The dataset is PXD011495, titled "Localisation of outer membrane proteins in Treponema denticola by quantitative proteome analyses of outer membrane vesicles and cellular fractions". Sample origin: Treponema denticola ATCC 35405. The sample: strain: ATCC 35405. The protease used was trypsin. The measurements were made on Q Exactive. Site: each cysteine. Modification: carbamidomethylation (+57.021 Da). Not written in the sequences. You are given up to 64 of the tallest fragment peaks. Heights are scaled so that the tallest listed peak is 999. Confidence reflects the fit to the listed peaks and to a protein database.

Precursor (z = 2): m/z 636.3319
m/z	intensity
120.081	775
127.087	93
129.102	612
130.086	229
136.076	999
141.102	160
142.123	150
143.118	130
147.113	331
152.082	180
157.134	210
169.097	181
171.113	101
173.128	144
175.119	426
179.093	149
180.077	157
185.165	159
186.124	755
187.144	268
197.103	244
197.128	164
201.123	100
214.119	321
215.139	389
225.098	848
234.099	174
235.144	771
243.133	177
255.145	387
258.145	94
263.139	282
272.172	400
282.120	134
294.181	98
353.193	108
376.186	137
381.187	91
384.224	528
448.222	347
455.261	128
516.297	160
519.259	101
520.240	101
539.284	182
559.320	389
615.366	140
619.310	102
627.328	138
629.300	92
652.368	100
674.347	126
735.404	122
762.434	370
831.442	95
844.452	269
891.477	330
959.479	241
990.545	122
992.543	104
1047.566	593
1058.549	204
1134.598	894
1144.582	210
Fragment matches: 175.12 [y(1)] | 272.17 [y(2)] | 516.30 [y(4)] | 615.37 [y(5)] | 762.43 [y(6)] | 891.48 [y(7)] | 990.55 [y(8)] | 1047.57 [y(9)] | 1134.60 [y(10)] | 225.10 [b(2)] | 282.12 [b(3)] | 381.19 [b(4)] | 255.15 [y(2)-NH3] | 197.10 [a(2)] | 353.19 [a(4)] | 627.33 [precursor-H2O^2] | 376.19 [int VEF] | 120.08 [imm F]
Interpretation: HSGVEFVMIPR
Certainty: 99%
PTMs: none; Chemical formula: C57H90N16O15S; Calculated mass: 1270.6492 Da; Precursor error: +0.0 ppm; Explained intensity: 36%; Cleavages seen: 9 of 10; Source protein: Glycine cleavage system P protein, subunit 1 (gcvP1, Q73M84); Measured neutral mass: 1270.649 Da; Residues the ladder does not order: M8-I9